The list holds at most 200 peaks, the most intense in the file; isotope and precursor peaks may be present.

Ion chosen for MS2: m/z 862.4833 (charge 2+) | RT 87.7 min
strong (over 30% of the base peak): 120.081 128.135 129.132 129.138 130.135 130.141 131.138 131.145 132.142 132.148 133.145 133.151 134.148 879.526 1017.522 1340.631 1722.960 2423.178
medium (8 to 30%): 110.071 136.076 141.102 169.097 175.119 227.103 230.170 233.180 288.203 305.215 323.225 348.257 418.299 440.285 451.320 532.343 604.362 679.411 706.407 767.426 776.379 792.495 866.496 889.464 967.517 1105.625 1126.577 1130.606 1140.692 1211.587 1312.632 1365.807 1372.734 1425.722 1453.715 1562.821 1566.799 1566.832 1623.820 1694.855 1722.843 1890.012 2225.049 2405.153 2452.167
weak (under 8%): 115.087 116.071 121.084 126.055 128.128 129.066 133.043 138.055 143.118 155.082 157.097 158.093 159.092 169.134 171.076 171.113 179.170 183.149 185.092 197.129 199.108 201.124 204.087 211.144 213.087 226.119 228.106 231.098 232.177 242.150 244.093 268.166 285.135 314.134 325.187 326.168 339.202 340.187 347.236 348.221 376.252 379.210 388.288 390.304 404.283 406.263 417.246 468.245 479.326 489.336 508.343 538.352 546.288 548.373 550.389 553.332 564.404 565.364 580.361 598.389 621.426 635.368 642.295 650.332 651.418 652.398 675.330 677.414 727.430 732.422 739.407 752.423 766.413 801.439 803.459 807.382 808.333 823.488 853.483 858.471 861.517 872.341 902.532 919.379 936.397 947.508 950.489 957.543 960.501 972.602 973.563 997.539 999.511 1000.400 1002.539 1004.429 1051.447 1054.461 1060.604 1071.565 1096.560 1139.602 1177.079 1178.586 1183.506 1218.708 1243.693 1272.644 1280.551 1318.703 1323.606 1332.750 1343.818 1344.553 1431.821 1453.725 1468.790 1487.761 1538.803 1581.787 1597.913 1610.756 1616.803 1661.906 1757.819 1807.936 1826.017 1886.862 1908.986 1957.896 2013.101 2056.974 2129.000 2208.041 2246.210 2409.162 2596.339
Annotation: y1 (451.320); y2 (598.389); y3 (727.430); y4 (858.471); y5 (957.543); y8 (1318.703); b1 (406.263); b2 (553.332); b3 (652.398); b4 (767.426); b5 (866.496); b6 (997.539); b7 (1126.577); precursor-18^2 (853.483); F immonium (120.081); whole tag (305.215); reporter ion (128.128); reporter ion (128.135); reporter ion (129.132); reporter ion (129.138); reporter ion (130.135); reporter ion (130.141); reporter ion (131.138); reporter ion (131.145); reporter ion (132.142); reporter ion (132.148); reporter ion (133.145); reporter ion (133.151); reporter ion (134.148); F immonium+i (121.084)
Proposed peptide: [+304.2071]-TFVDVMEFK[+304.2071]
Conf.: very likely
Next best: none
Modified residues: a TMTpro tag on the N-terminus and a TMTpro tag on K9; Elemental formula: C68[13C]14H128N12[15N]4O21S; Calculated monoisotopic mass: 1722.9512 Da; Intensity explained: 46%; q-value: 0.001; Protein: Nck-associated protein 1 (Nckap1, P55161); Species: Rattus norvegicus; Neutral mass: 1722.952 Da; Peptide ends: one end was not made by the enzyme; Stretches of unproven order: none

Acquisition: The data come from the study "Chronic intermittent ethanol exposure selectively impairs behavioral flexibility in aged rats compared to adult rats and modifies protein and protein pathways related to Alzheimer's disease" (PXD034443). The origin of the sample is Rattus norvegicus. Conditions of this sample: material: hippocampus; time: aged (70 weeks old at start); tmt mix: ethanol gavage and water gavage rats; fraction: 8. Proteolysis: trypsin. Instrument of acquisition: Q Exactive HF.